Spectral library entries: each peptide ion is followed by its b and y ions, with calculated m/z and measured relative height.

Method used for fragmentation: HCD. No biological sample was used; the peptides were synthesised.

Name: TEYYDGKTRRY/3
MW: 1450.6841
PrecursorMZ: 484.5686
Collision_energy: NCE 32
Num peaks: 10
182.081 3 y1
231.098 24 b2
338.182 1 y2
390.727 50 y6^2
394.161 1 b3
448.241 37 y7^2
529.773 57 y8^2
611.304 100 y9^2
675.826 22 y10^2
895.474 1 y7

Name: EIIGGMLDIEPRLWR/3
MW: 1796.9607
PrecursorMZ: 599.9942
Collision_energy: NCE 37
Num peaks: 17
175.119 12 y1
243.134 15 b2
361.198 2 y2
364.222 36 y5^2
428.743 2 y6^2
474.282 4 y3
485.285 39 y7^2
542.799 8 y8^2
599.341 13 y9^2
664.861 7 y10^2
693.372 20 y11^2
721.882 100 y12^2
727.436 11 y5
778.424 51 y13^2
856.479 2 y6
1084.590 1 y8
1197.674 1 y9

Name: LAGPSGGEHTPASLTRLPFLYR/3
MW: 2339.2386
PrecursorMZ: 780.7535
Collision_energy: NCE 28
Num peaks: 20
175.119 39 y1
185.128 42 b2
242.150 40 b3
483.256 13 b6
669.320 13 b8
695.388 22 y5
717.417 100 y12^2
767.941 84 y13^2
806.379 17 b9
836.470 90 y14^2
900.991 28 y15^2
907.427 25 b10
929.502 66 y16^2
958.013 87 y17^2
1001.529 49 y18^2
1002.039 69 b20^2
1050.055 29 y19^2
1078.566 85 y20^2
1083.571 12 b21^2
1114.085 20 y21^2

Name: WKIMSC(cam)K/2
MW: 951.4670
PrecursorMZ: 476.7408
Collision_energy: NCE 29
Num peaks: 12
147.113 6 y1
307.143 10 y2
315.182 10 b2
383.701 9 y6^2
394.175 23 y3
428.266 9 b3
525.216 32 y4
559.306 1 b4
638.300 100 y5
646.338 1 b5
766.395 24 y6
806.369 1 b6

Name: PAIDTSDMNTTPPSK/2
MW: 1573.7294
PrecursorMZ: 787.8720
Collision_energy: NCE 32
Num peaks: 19
147.113 13 y1
169.097 55 b2
234.145 2 y2
282.181 11 b3
331.198 14 y3
397.208 12 b4
428.250 100 y4
498.256 8 b5
529.298 8 y5
700.315 2 b7
744.389 6 y7
831.355 2 b8
875.429 5 y8
990.456 6 y9
1077.488 10 y10
1178.536 11 y11
1293.563 21 y12
1406.647 11 y13
1477.684 6 y14

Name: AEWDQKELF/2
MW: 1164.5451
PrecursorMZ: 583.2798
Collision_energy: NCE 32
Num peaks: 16
166.086 100 y1
201.087 62 b2
279.170 19 y2
387.166 5 b3
390.200 1 y6^2
408.213 2 y3
444.198 4 b7^2
502.193 7 b4
536.308 27 y4
630.252 11 b5
664.366 23 y5
758.347 7 b6
779.393 37 y6
887.389 66 b7
965.473 35 y7
1000.473 21 b8

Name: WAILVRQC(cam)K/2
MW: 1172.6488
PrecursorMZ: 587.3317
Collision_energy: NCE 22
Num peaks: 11
147.113 32 y1
258.124 91 b2
371.208 58 b3
458.773 100 y7^2
494.292 27 y8^2
591.303 31 y4
690.372 68 y5
803.456 84 y6
867.520 16 b7
916.540 49 y7
987.577 13 y8